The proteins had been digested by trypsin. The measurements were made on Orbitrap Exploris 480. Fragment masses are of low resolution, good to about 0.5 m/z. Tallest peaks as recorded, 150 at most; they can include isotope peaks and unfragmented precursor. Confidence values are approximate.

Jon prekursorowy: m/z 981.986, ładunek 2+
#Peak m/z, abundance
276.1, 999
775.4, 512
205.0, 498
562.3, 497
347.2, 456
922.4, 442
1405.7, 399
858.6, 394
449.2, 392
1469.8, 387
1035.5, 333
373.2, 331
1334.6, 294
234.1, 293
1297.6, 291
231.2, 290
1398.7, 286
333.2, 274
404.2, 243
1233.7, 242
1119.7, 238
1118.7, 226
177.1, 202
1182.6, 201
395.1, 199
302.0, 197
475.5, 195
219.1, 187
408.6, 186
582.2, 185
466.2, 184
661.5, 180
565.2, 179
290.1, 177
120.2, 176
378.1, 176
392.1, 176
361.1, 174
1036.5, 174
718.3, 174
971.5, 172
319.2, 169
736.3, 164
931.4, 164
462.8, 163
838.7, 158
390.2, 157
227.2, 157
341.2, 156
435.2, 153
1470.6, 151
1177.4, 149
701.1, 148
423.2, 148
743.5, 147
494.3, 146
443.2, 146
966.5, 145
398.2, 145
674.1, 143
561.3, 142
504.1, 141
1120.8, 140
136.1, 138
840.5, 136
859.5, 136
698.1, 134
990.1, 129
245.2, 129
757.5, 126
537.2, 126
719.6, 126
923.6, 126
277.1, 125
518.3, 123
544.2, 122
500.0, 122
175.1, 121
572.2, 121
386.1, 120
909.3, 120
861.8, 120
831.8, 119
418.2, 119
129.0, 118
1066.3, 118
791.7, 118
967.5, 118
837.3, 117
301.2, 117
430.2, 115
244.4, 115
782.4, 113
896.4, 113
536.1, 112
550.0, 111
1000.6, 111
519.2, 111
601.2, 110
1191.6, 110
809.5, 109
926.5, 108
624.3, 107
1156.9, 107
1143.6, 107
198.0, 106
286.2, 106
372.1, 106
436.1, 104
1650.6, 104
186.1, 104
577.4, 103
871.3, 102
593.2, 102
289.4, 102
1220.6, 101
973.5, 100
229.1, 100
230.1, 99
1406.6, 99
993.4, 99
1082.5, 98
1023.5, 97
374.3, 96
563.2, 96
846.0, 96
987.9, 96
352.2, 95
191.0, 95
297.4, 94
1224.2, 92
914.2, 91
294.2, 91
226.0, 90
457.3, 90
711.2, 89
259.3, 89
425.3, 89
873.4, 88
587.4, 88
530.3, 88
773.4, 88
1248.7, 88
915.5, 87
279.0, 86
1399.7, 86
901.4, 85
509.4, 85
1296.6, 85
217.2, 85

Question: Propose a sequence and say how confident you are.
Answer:
1. GFAAFATDFLM(ox)GGVSAAVSK	99%

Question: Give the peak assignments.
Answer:
y1-18	129.0
a2	177.1
b2	205.0
y2	234.1
b3	276.1
a4	319.2
y3	333.2
b4	347.2
y4	404.2
y5-18	457.3
a5	466.2
b5	494.3
y11^2+	518.3
a6	537.2
y6	562.3
y6 M+1	563.2
b6	565.2
y7	661.5
y8	718.3
y9	775.4
y10	922.4
b10-18	1023.5
y11	1035.5
y11 M+1	1036.5
y12	1182.6
y13	1297.6
y14	1398.7
y14 M+1	1399.7
y15	1469.8

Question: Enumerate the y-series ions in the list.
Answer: y2, y3, y4, y6, y7, y8, y9, y10, y11, y12, y13, y14 and y15.

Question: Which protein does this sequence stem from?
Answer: ADP/ATP translocase (LOC544050, A0A3Q7JN23), residues 82 to 101; it is shared, with other genes numbering 2.